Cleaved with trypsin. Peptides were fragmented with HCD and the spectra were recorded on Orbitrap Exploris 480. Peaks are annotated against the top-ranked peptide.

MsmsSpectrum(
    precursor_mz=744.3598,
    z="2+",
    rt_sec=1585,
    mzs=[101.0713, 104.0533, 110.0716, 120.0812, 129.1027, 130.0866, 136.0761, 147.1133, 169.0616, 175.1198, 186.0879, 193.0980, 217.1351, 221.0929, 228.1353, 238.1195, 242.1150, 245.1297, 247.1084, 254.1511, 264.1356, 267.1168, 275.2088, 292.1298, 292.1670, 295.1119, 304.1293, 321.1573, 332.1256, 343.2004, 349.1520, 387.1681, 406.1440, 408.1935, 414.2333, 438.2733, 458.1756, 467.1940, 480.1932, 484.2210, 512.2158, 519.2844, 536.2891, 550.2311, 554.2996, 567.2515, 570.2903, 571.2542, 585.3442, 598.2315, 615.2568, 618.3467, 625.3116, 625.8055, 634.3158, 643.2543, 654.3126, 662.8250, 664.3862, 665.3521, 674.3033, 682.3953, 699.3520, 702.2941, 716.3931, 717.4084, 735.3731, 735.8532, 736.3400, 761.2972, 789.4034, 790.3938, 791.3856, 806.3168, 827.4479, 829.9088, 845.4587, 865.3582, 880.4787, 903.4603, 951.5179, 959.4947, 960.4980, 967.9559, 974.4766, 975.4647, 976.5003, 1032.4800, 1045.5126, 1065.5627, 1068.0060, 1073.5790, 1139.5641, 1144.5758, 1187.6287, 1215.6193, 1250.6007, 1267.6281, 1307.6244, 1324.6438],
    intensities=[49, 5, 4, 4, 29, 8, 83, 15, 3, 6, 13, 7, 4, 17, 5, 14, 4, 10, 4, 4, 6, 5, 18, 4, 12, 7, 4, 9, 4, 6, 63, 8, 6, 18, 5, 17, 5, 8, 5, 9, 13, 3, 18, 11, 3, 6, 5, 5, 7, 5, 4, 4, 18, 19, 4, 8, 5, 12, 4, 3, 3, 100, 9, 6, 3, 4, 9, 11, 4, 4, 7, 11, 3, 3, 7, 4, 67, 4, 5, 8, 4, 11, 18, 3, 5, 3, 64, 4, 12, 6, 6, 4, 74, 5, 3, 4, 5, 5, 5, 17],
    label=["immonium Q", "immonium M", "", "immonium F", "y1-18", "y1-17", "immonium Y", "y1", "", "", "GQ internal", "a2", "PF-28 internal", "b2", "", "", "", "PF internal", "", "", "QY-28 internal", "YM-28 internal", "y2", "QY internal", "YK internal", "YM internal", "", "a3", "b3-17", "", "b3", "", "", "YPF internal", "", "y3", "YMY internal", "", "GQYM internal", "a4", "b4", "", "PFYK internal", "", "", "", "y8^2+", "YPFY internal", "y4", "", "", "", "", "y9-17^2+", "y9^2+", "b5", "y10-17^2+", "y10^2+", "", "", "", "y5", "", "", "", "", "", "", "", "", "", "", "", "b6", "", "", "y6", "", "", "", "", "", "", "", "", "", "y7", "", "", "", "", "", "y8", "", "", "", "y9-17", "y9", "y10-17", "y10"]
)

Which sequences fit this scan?
YGQYMYPFYKK
Assignment confidence: near certain, 99%

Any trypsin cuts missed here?
After K10; 1 in total.

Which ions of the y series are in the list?
y1, y2, y3, y4, y5, y6, y7, y8, y9 and y10.